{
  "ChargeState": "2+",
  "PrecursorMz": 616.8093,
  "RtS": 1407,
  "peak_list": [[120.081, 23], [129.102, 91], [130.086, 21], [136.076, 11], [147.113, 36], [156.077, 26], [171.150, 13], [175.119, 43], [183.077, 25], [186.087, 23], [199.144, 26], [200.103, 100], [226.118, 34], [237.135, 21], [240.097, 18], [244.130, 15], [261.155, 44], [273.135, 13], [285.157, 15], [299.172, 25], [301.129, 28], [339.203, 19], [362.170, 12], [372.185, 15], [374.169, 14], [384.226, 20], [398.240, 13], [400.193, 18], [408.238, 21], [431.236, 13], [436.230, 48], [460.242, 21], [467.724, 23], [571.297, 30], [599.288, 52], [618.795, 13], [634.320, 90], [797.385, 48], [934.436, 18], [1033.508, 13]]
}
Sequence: AQVHYPFENK, confident, 99%
PTMs: none
Calculated monoisotopic mass: 1231.5986 Da
Precursor error: +4.4 ppm
Matched intensity: 72%
Backbone bonds with an ion: 6 of 9
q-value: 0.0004
Peptide ends: one end was not made by the enzyme
Stretches of unproven order: A1-Q2, P6-E8
Peak identities: {"147.113": "y1", "261.155": "y2", "634.320": "y5", "797.385": "y6", "934.436": "y7", "467.724": "y7 2+", "1033.508": "y8", "200.103": "b2", "299.172": "b3", "436.230": "b4", "599.288": "b5", "129.102": "y1-H2O", "130.086": "y1-NH3", "244.130": "y2-NH3", "372.185": "y3-H2O", "183.077": "b2-NH3", "408.238": "a4", "571.297": "a5", "237.135": "internal VH", "273.135": "internal HY-CO", "301.129": "internal HY", "374.169": "internal PFE", "120.081": "imm F", "136.076": "imm Y"}

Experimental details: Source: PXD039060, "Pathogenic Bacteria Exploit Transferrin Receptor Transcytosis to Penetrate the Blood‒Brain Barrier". The biological material was derived from Homo sapiens. Enzymatic digestion was performed using trypsin. Measured on Q Exactive HF (HCD).